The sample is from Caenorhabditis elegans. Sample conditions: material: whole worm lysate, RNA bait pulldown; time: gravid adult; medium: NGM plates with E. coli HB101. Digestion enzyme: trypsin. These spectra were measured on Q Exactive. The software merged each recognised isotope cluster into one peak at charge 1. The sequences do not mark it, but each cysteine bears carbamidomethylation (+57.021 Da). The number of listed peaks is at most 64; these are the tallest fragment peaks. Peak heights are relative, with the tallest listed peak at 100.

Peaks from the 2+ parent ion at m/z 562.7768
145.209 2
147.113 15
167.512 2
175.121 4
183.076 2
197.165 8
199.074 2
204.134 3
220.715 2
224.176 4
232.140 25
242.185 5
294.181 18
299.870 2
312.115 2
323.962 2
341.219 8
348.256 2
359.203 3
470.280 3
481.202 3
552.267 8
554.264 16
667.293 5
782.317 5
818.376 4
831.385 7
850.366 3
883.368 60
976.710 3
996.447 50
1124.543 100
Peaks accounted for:
* 147.113 = y1 +K
* 294.181 = y2 +F
* 552.267 = y4 +EE
* 667.293 = y5 +D
* 782.317 = y6 +D
* 883.368 = y7 +T
* 996.447 = y8 +L
* 242.185 = b2 +KL
* 224.176 = b2-H2O
* 554.264 = parent-NH3(2+)
* 1124.543 = parent
Proposed sequence: KLTDDEEFK
Match confidence: 99%
PTMs: none
Cleavages seen: 7 of 8
Organism: Caenorhabditis elegans
Stretches of unproven order: none